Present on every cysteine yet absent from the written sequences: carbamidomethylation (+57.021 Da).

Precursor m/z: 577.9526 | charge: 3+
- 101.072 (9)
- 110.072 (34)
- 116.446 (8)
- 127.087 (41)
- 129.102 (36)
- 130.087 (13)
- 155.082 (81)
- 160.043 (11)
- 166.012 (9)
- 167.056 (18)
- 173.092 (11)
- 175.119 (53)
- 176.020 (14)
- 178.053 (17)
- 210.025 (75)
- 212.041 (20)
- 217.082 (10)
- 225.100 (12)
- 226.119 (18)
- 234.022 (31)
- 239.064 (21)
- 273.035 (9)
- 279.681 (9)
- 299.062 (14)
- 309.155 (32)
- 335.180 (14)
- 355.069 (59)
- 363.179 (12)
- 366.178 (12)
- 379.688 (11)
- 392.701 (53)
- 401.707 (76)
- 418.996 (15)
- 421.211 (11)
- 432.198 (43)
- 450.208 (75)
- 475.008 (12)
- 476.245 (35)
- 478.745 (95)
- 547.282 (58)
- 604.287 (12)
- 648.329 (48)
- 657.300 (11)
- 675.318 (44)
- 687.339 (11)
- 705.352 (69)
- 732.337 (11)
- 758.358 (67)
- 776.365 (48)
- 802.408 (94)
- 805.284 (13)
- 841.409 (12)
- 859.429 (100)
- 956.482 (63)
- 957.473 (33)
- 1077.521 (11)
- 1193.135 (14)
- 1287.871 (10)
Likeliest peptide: PGAHSPGATPGPGTATAER
Assignment confidence: 0.99
PTMs: none
Formula: C72H114N24O26
Error: +1.4 ppm
Intensity explained: 72%
Cleavages seen: 14 of 18
From protein: Synapsin-1 (SYN1, P17600)
Measured neutral mass: 1730.836 Da
Fragment annotation:
y1: 175.119
y4: 476.245
y5: 547.282
y6: 648.329
y7: 705.352
y8: 802.408
y8++: 401.707
y9: 859.429
y10: 956.482
y10++: 478.745
b2: 155.082
b3: 226.119
b4: 363.179
b5: 450.208
b7: 604.287
b8: 675.318
b9: 776.365
y7-H2O: 687.339
y8-H2O++: 392.701
y9-H2O: 841.409
y9-H2O++: 421.211
b5-H2O: 432.198
b8-H2O: 657.300
b9-H2O: 758.358
b9-H2O++: 379.688
a2: 127.087
a4: 335.180
int. AT: 173.092
int. HS: 225.100
int. PGPG: 309.155
imm H: 110.072

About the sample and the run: Sampled organism(s): Homo sapiens. Experimental condition: run type: fraction series; material: post-mortem brain tissue; clinical group: dementia; fraction: ERLIC fraction 05. Fragmented by HCD.